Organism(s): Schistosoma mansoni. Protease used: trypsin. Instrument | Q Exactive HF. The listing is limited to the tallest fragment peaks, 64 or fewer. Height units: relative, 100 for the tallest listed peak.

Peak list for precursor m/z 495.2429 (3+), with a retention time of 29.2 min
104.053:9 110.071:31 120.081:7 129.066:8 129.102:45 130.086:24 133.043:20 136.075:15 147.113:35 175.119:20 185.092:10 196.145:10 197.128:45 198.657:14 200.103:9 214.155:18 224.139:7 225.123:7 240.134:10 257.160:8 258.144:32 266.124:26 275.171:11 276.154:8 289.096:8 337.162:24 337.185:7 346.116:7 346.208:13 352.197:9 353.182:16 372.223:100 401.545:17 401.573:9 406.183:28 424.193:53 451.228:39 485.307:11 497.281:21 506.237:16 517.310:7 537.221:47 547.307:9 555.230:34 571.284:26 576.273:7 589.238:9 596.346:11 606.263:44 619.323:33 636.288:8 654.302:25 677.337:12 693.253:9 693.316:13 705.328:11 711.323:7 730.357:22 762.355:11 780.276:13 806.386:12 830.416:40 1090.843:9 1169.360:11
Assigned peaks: imm(M) 104.053 | imm(H) 110.071 | b1 129.066 | y1-H2O 129.102 | y1-NH3 130.086 | imm(C(cam)) 133.043 | y1 147.113 | y2-H2O 257.160 | y2-NH3 258.144 | b2 266.124 | y2 275.171 | internal-C[Carbamidomethyl]Q 289.096 | b3 337.162 | internal-GC[Carbamidomethyl]Q 346.116 | y3 372.223 | b4-H2O 406.183 | b4 424.193 | y4 485.307 | b5-H2O 537.221 | b5 555.230 | b6-H2O 636.288 | b6 654.302 | b7-H2O 693.316 | b7 711.323 | y7 830.416
What it could be:
1) [Carbamidomethyl]-AHASMVGC[Carbamidomethyl]QLPQK - 85%
Intensity explained: 53%
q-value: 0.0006
Stretches of unproven order: C8-Q9